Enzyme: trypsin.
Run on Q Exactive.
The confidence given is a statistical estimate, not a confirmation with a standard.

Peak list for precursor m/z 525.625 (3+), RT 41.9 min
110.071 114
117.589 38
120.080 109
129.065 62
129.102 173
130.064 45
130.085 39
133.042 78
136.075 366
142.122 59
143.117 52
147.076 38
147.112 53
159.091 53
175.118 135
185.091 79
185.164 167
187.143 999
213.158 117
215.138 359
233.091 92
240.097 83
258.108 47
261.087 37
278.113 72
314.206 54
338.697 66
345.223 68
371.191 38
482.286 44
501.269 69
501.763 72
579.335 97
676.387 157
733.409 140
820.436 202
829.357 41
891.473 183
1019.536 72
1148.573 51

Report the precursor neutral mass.
In daltons, 1573.853, from (m/z − 1.00728) × 3.

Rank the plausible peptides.
TIVLEQASGPPHGLR
Probability correct: 99%

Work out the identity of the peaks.
175.118 y1+, 345.223 y3+, 482.286 y4+, 579.335 y5+, 676.387 y6+, 338.697 y6++, 733.409 y7+, 820.436 y8+, 891.473 y9+, 1019.536 y10+, 1148.573 y11+, 215.138 b2+, 314.206 b3+, 501.269 y10-H2O++, 501.763 y10-NH3++, 187.143 a2+, 185.164 int. IV-CO, 213.158 int. IV, 240.097 int. EQ-H2O, 258.108 int. EQ, 371.191 int. LEQ, 110.071 Imm-H

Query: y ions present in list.
y1, y3, y4, y5, y6, y7, y8, y9, y10 and y11.